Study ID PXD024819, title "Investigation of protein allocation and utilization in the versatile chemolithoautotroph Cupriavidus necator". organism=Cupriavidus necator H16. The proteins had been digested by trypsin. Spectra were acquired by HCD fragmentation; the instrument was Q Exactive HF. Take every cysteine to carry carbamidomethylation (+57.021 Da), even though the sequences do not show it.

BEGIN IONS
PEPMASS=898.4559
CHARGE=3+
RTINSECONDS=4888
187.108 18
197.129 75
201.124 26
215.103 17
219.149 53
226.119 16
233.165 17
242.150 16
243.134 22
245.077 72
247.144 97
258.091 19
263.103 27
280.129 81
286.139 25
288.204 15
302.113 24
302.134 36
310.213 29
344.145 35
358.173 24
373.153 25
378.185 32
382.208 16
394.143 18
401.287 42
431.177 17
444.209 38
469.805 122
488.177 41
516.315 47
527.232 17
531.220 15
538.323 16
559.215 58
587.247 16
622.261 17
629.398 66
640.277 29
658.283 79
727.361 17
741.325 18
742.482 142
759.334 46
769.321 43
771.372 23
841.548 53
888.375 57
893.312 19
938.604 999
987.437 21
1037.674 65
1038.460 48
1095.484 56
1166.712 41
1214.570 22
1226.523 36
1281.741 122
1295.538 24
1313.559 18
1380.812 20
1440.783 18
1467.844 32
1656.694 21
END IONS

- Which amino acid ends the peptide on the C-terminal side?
  Residue: arginine (R).

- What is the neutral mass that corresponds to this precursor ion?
  It is 2692.346 Da, since (m/z − 1.00728) × 3 gives that value.

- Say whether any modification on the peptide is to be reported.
  No, nothing to report.

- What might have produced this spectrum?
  {"VFMFDEPTAGMSVDEVPVILDLIR": "confident"}

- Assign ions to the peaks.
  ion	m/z
internal SV	187.108
internal VP	197.129
internal VD	215.103
a2	219.149
internal DE	245.077
b2	247.144
internal FD	263.103
y2	288.204
internal SVD	302.134
internal PVI	310.213
internal VDE	344.145
b3	378.185
internal MFD	394.143
y3	401.287
internal SVDE	431.177
y8++	469.805
y4	516.315
internal PVILD	538.323
y5	629.398
b5	640.277
a6	741.325
y6	742.482
b6	769.321
y7	841.548
y8	938.604
y9	1037.674
b9	1038.460
b10	1095.484
y10	1166.712
b11	1226.523
y11	1281.741
b12-H2O	1295.538
b12	1313.559
y12	1380.812
y13	1467.844
b15	1656.694

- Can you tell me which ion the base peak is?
  It is y8 at m/z 938.604: the last 8 residues (PVILDLIR), charge 1+.